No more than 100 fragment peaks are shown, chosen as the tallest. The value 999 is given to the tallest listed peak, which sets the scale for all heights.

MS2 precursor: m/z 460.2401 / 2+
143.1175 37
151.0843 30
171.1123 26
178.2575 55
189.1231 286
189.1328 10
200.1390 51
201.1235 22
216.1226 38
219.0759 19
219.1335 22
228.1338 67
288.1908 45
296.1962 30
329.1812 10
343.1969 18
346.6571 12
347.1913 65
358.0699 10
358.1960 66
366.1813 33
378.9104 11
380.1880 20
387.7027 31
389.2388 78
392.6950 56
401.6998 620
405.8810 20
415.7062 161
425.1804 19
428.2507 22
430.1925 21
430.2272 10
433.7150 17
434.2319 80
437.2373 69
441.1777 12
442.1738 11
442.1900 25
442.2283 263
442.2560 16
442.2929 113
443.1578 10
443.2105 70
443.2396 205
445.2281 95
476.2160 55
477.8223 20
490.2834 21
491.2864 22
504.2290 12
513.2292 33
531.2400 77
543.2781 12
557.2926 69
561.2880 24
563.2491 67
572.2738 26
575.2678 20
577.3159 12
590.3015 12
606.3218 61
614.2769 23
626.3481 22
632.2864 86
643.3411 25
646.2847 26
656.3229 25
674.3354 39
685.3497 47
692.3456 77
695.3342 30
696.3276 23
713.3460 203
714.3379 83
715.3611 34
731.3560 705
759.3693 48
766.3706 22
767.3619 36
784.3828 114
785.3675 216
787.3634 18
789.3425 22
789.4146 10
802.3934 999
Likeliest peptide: NLDSTTVAV, very strong, 99%
PTMs: none; Error: -0.2 ppm; Share of listed intensity explained: 49%; Backbone bonds with an ion: 7 of 8; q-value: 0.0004; Protein: Cysteine and glycine-rich protein 1 (CSRP1, P21291); Measured neutral mass: 918.466 Da; Residues whose order the peaks leave open: N1-L2
Annotation: 171.1123 y_2-H2O; 189.1231 y_2; 200.1390 a_2; 201.1235 internal TV; 228.1338 b_2; 288.1908 y_3; 389.2388 y_4; 430.1925 b_4; 490.2834 y_5; 513.2292 b_5-H2O; 531.2400 b_5; 577.3159 y_6; 614.2769 b_6-H2O; 632.2864 b_6; 674.3354 y_7-H2O; 692.3456 y_7; 713.3460 b_7-H2O; 731.3560 b_7; 784.3828 b_8-H2O; 785.3675 b_8-NH3; 802.3934 b_8

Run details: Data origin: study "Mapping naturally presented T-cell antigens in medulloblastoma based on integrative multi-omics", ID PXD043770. In terms of species, the sample is from Homo sapiens. Sample details: material: brain tumor tissue; clinical group: medulloblastoma; extract: HLA class I immunoprecipitation (W6/32). No digest: the peptides were measured without adding a protease. Acquisition: CID on Orbitrap Fusion Lumos.